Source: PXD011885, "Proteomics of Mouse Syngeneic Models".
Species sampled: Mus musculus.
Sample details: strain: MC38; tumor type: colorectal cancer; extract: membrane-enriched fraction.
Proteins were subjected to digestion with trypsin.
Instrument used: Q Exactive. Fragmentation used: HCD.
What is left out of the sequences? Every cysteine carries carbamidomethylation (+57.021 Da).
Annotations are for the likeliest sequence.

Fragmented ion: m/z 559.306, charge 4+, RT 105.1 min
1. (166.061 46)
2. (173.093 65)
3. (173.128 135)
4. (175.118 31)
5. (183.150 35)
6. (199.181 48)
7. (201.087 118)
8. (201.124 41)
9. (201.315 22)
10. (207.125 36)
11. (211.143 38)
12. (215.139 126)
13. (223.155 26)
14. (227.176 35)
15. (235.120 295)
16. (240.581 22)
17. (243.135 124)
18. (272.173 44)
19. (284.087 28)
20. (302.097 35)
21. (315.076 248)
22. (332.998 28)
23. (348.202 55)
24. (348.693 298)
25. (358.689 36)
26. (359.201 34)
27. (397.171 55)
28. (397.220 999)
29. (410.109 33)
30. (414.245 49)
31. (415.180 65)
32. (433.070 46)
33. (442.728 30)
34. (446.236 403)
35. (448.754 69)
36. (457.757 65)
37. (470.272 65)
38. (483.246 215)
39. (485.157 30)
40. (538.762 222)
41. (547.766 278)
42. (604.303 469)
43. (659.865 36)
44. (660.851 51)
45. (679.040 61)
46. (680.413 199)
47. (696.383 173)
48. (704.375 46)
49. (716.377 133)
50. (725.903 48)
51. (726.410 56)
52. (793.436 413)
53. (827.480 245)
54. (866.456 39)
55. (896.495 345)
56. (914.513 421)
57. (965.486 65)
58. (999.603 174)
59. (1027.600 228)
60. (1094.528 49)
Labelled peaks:
a2: 173.093
int SI-CO: 173.128
y1: 175.118
int PL-CO: 183.150
int IL-CO: 199.181
b2: 201.087
int SI: 201.124
int PH-CO: 207.125
int PL: 211.143
int EL-CO: 215.139
int IL: 227.176
int PH: 235.120
int EL: 243.135
y2: 272.173
int EGD-H2O: 284.087
int EGD: 302.097
int PHI: 348.202
y6^2: 348.693
y3: 359.201
y7^2: 397.220
b7^2: 414.245
int LEGD: 415.180
y4: 446.236
b8-H2O^2: 448.754
b8^2: 457.757
b4: 470.272
y9^2: 483.246
y10-H2O^2: 538.762
y10^2: 547.766
y11^2: 604.303
y12^2: 660.851
b6: 680.413
y6: 696.383
y13^2: 704.375
y7: 793.436
b7: 827.480
b8-H2O: 896.495
b8: 914.513
y9: 965.486
a9: 999.603
b9: 1027.600
y10: 1094.528
Interpretation: AELRPLFSILEGDPHISSPR (prob. 99%)
Modifications: none | Formula: C100H160N28O30 | Theoretical neutral mass: 2233.1855 Da | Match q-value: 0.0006 | Cleavage: one end was not made by the enzyme